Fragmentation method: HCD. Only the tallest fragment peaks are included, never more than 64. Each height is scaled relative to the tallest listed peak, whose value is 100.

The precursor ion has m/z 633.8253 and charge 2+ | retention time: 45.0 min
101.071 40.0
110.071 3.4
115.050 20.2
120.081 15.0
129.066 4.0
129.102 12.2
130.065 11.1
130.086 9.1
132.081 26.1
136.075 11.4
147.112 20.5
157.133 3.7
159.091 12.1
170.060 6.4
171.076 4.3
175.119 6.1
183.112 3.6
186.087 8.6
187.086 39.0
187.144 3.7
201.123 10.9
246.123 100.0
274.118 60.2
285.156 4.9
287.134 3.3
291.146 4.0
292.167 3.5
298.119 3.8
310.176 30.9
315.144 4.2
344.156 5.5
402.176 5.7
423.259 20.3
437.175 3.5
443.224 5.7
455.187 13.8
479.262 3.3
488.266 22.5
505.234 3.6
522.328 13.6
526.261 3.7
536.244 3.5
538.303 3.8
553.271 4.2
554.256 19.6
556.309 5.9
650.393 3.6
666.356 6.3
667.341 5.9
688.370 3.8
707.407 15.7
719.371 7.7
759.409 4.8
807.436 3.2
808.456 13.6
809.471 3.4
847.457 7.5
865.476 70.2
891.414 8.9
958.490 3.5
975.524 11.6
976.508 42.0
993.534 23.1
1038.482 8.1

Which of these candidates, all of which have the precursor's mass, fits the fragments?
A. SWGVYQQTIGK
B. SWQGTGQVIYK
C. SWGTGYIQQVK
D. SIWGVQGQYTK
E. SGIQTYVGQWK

The peptide is SWQGTGQVIYK (B). Matches (b and y ions) = 3 for A, 10 for B, 3 for C, 2 for D and 1 for E.

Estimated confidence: 99%
Peak identities: Imm-Q at 101.071 | y1-H2O at 129.102 | y1-NH3 at 130.086 | Imm-Y at 136.075 | y1 at 147.112 | Imm-W at 159.091 | internal-QG at 186.087 | a2 at 246.123 | b2 at 274.118 | internal-GQV at 285.156 | internal-QGT at 287.134 | y2-H2O at 292.167 | y2 at 310.176 | internal-WQ at 315.144 | internal-QGTG at 344.156 | b3 at 402.176 | y3 at 423.259 | y9-H2O^2 at 488.266 | y4 at 522.328 | y6 at 707.407 | y7 at 808.456 | y8-H2O at 847.457 | y8 at 865.476 | y9-H2O at 975.524 | y9-NH3 at 976.508 | y9 at 993.534